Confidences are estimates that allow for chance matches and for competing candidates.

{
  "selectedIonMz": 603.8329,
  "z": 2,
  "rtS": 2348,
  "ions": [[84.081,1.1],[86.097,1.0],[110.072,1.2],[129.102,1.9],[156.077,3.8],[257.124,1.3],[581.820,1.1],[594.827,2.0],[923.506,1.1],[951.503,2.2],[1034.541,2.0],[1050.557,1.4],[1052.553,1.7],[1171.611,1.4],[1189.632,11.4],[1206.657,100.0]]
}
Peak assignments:
1050.56  y9
594.83  prec-H2O++
1206.66  prec
86.10  imm L/I
Possible peptides:
1) RTYLPSQVSR | uncertain, 60%
Measured neutral mass: 1205.651 Da

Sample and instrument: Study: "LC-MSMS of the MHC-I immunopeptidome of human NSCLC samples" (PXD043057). Origin (species): Homo sapiens. Sample conditions: material: lung tumor tissue; clinical group: non-small cell lung carcinoma; extract: MHC class I immunoprecipitation (W6/32), eluted peptides. The experiment did not involve protease digestion of the sample. Instrument | orbitrap.